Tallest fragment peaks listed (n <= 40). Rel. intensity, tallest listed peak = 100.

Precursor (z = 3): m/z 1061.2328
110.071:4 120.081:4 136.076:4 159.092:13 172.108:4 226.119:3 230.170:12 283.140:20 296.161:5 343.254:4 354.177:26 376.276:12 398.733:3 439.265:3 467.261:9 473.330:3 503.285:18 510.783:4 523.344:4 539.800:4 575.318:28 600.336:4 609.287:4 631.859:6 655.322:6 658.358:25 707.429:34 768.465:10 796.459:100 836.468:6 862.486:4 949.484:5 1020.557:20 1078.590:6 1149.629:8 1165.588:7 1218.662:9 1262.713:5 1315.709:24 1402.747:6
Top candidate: [TMT6plex]-LC[Carbamidomethyl]PPVPGQALMGMVVSPPTPSEPSFK[TMT6plex]
Chance of being right: 99%
Molecular formula: C138[13C]8H235N31[15N]2O39S3 | Share of listed intensity explained: 80% | Bonds covered: 15 of 25 | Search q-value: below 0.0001 | Protein: Alanine aminotransferase 1 (Gpt, Q8QZR5) | Residues: 348-373
Ion assignments:
  120.081 imm F
  230.170 cleaved tag
  283.140 internal PGQ
  296.161 internal PPT
  343.254 b_1
  354.177 internal PGQA
  376.276 y_1
  467.261 internal PGQAL
  503.285 b_2
  510.783 y_7(2+)
  523.344 y_2
  600.336 b_3
  609.287 internal PPTPSE
  658.358 y_10(2+)
  707.429 y_4
  768.465 a_5
  796.459 b_5
  836.468 y_5
  1020.557 y_7
  1078.590 b_8
  1149.629 b_9
  1218.662 y_9
  1262.713 b_10
  1315.709 y_10
  1402.747 y_11

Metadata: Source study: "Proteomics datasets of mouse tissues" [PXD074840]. Sample organism: Mus musculus. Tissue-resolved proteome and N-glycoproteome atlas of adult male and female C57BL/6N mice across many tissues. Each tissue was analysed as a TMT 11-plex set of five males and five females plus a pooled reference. Proteolysis: trypsin. The peptide ions were fragmented by HCD; the mass spectrometer was Orbitrap Exploris 240.